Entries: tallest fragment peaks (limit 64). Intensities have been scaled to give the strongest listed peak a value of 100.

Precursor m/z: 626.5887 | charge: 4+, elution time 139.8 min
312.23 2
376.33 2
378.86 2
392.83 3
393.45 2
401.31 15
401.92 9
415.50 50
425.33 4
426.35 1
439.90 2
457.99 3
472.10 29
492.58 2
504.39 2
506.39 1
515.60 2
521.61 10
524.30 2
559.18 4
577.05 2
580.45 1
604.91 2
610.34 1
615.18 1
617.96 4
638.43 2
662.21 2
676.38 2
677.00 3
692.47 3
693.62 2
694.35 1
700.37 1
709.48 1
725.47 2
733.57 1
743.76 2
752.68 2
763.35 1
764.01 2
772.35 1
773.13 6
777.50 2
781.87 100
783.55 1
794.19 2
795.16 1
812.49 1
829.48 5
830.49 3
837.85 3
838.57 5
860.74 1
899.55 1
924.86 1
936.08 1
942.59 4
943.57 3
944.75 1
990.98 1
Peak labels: 425.33 y3+, 725.47 y6+, 781.87 y14++, 521.61 y14+++, 692.47 b3+, 829.48 b4+, 415.50 b4++, 942.59 b5+, 472.10 b5++, 794.19 b11-H2O++, 426.35 y3+ 13C, 830.49 b4+ 13C, 943.57 b5+ 13C
Match: (tmt)-YLWHIPLTYSTSSSNVIHR
Certainty: 0.99
Not ruled out: none in contention
Mods: a TMT 6/10/11-plex tag on the N-terminus | Calculated monoisotopic mass: 2502.3222 Da | Precursor mass error: +1.4 ppm | Explained intensity: 66% | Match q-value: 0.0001 | Observed mass: 2502.326 Da | Order not fixed by the main ion series: Y1-W3, P6-S13, S14-V16, I17-R19

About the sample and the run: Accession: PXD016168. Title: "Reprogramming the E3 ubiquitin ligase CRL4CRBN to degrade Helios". Source organism: Homo sapiens. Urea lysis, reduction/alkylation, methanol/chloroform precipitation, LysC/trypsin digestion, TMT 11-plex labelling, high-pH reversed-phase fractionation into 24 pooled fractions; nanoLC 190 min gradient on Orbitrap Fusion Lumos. Protease for the digest: trypsin. MS/MS on Orbitrap Fusion Lumos, fragmentation by CID. Low-resolution MS/MS; allow 0.5 m/z on fragment masses.